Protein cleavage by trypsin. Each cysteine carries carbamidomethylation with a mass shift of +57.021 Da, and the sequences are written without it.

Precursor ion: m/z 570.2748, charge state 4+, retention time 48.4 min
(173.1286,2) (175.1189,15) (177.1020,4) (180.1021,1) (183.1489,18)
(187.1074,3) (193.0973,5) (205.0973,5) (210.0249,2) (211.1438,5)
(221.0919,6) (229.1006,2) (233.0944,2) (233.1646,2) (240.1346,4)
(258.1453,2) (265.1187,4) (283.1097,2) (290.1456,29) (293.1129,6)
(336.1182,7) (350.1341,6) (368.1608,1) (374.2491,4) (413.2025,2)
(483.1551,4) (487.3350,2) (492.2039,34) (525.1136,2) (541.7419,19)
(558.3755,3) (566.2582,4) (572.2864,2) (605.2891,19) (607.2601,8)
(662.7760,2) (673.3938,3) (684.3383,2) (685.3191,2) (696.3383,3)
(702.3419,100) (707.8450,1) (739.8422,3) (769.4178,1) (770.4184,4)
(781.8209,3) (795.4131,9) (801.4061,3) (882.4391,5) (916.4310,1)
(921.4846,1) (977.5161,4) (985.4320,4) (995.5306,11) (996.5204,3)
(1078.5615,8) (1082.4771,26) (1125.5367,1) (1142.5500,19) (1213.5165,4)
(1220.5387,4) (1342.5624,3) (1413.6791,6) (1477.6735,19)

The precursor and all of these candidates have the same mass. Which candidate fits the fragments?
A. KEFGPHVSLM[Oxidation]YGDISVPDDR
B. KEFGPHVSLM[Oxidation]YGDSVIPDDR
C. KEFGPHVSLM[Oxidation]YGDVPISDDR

Candidate C, KEFGPHVSLM[Oxidation]YGDVPISDDR.

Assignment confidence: high
What each peak is:
mz,ion
175.1189,y1
177.1020,int. FG-CO
183.1489,int. PI-CO
187.1074,int. VS
193.0973,int. YG-CO
205.0973,int. FG
211.1438,int. PI
221.0919,int. YG
240.1346,b2-H2O
258.1453,b2
290.1456,y2
336.1182,int. YGD
413.2025,int. PISD
483.1551,int. M[Oxidation]YGD
492.2039,y4
605.2891,y5
684.3383,y6-H2O
685.3191,y6-NH3
696.3383,b6
702.3419,y6
795.4131,b7
801.4061,y7
882.4391,b8
916.4310,y8
977.5161,b9-H2O
995.5306,b9
1078.5615,b10-CH4SO
1125.5367,b10-NH3
1142.5500,b10
1413.6791,b13-CH4SO
1477.6735,b13